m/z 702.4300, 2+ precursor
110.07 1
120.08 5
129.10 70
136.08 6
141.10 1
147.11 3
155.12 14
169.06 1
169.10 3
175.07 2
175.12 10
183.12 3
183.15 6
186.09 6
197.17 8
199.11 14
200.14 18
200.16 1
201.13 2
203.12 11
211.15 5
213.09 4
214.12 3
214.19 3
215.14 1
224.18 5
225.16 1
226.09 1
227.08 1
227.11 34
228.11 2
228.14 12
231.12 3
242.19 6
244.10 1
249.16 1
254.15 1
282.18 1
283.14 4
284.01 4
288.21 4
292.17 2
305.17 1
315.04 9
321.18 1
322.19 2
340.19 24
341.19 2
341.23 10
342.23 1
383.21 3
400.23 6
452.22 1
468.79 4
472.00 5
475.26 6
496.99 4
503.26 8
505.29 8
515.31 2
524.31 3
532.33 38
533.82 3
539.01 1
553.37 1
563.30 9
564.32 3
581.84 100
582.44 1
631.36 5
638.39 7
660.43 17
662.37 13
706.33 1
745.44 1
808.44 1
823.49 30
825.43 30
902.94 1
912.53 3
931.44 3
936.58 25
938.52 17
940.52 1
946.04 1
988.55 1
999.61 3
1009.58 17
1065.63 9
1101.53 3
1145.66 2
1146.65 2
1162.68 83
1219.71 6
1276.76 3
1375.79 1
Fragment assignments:
175.12,y1 +R
322.19,y2 +F
532.33,y4 +PI
660.43,y5 +K
823.49,y6 +Y
936.58,y7 +L
468.79,y7++
1065.63,y8 +E
1162.68,y9 +P
581.84,y9++
638.39,y10++ +I
242.19,b2 +KI
305.17,y2-NH3
515.31,y4-NH3
524.31,y8-H2O++
1145.66,y9-NH3
224.18,b2-H2O
225.16,b2-NH3
282.18,b5-H2O++
214.19,a2
183.15,internal IP-CO
199.11,internal PE-CO
211.15,internal IP
227.11,internal PE
292.17,internal YK
340.19,internal IPE
503.26,internal PELY
631.36,internal PELYK
120.08,immonium F
136.08,immonium Y
Proposed peptide: KIPELYKPIFR (prob. 99%)
Mods: none
Theoretical neutral mass: 1402.8337 Da
Precursor error: +8.4 ppm
Precursor neutral mass: 1402.845 Da
Order taken from the database: P8-I9

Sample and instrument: Species: Homo sapiens. Protein digestion was performed with trypsin. Fragmentation was carried out by HCD.